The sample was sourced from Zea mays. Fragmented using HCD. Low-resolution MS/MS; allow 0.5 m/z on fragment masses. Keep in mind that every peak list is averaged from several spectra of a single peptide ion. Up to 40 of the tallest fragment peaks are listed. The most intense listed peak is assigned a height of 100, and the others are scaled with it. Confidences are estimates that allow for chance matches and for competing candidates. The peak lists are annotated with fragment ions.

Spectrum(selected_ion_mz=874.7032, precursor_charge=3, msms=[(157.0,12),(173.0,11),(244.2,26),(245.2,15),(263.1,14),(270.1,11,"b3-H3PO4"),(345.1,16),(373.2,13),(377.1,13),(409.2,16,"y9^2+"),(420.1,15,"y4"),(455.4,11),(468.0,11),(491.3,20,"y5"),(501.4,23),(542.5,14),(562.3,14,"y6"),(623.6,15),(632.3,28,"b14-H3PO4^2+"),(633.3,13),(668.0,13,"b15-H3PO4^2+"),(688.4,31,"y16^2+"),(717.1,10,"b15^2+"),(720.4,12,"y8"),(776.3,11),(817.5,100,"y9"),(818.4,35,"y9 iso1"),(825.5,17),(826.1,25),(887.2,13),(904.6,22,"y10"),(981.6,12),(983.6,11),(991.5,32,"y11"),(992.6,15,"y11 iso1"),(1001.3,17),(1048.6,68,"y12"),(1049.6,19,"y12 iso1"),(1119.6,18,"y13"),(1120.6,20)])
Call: LSS[+79.9663]ASTGGDEGGFDAAAGSSPSAAASSAR
Match probability: 30%
Also possible: LSSAS[+79.9663]TGGDEGGFDAAAGSSPSAAASSAR (30%); LS[+79.9663]SASTGGDEGGFDAAAGSSPSAAASSAR (25%); LSSAST[+79.9663]GGDEGGFDAAAGSSPSAAASSAR (10%)
Same sequence; the site is what is uncertain.